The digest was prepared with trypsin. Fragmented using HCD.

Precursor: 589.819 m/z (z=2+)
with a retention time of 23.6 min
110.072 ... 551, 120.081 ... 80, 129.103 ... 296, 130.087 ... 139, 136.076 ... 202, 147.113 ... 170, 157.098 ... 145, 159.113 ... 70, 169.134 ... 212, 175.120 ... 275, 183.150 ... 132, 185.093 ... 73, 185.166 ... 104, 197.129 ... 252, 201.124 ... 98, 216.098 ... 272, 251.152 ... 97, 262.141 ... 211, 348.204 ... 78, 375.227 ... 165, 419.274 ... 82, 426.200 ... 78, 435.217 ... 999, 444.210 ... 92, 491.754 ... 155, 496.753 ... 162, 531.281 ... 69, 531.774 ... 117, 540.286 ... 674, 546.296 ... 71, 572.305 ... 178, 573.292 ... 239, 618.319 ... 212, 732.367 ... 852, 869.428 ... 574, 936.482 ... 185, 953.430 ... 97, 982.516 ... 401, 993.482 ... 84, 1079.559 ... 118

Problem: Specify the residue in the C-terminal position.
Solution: Residue: arginine (R).

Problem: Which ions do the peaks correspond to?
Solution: 175.120 is y_1 +R, 531.281 is y_4 +INE, 618.319 is y_5 +S, 732.367 is y_6 +N, 869.428 is y_7 +H, 435.217 is y_7^2, 982.516 is y_8 +L, 491.754 is y_8^2, 1079.559 is y_9 +P, 540.286 is y_9^2, 197.129 is b_2 +VP, 531.774 is y_9-NH3^2, 169.134 is a_2, 201.124 is internal SI, 251.152 is internal LH, 348.204 is internal PLH, 444.210 is internal SINE, 110.072 is imm H

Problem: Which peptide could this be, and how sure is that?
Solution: VPLHNSINER, probability 0.99

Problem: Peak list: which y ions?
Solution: y1, y4, y5, y6, y7, y8 and y9.

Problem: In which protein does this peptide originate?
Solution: Holocytochrome-c1 synthase (CYT2, Q00873), residues 106 to 115.

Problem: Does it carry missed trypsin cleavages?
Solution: Missed cleavages: none.